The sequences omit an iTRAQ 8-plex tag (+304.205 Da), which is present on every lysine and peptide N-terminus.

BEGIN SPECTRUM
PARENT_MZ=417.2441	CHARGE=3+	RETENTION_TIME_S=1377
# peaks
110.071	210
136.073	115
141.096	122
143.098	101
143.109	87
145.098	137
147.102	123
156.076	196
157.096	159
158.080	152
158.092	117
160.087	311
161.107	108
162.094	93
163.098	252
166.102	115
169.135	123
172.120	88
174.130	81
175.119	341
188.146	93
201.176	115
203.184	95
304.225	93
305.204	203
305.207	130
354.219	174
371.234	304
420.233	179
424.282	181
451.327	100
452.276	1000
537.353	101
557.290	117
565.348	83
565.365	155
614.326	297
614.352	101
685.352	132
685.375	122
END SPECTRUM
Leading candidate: FLAGGEPVR
ID confidence: very strong, 99%
Modifications: only the fixed ones | Formula: C50[13C]7H92N15[15N]O15 | Monoisotopic mass: 1248.7133 Da | Bonds covered: 6 of 8 | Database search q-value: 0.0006 | Taxon: Thermococcus eurythermalis | Neutral mass: 1248.710 Da | Stretches of unproven order: G5-E6, P7-V8
Interpreted peaks: y1-NH3 (158.092), y1 (175.119), y3-NH3 (354.219), y3 (371.234), a1 (424.282), b1 (452.276), y5 (557.290), b2 (565.365), y6 (614.326), y7 (685.352)

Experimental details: Biological source: Thermococcus eurythermalis. Quantitative proteomics of the hyperthermophilic, piezophilic archaeon Thermococcus eurythermalis A501 under extreme stresses, here high hydrostatic pressure. Cells grown at 40 MPa (at 85°C and 95°C) were compared with the optimal condition (85°C, pH 7, 2.3% NaCl, 10 MPa), using quadruplicate cultures and 8-plex iTRAQ labelling. The sample: strain: A501; material: cells; medium: Thermococcales rich medium; genome: CP008887-CP008888. Cleaved with trypsin. What were the spectra measured on? TripleTOF 5600.